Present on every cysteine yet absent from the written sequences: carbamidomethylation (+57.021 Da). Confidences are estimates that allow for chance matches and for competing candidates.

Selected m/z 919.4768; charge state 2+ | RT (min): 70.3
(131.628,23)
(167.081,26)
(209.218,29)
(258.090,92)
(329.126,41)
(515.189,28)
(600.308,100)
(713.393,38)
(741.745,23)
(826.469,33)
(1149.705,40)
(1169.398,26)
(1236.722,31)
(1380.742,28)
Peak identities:
600.308 y5
713.393 y6 +L
826.469 y7 +L
1149.705 y10 +PLL
1236.722 y11 +S
258.090 b2 +(+26)-CA
329.126 b3 +A
515.189 b5 +EG
Interpretation: (+26)-CAAEGSSPLLLLPDNVR
Confidence: 0.90
Modifications: an acetaldehyde adduct on the N-terminus
Precursor error: -0.7 ppm
Explained intensity: 72%
Cleavages seen: 8 of 16
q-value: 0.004
Protein match: Low-density lipoprotein receptor-related protein 2 (LRP2, P98164)
Position in protein: 4047-4063
Protein's organism: Homo sapiens
Precursor neutral mass: 1836.939 Da
Order taken from the database: C1-A2, E4-G5, P8-L10, P13-R17

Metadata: The sample derives from Homo sapiens. Sample details: run type: fraction series; material: kidney cortex biopsy, pooled; fraction: gel slice 02. Digestion of the proteins employed trypsin. The instrument was Q Exactive HF.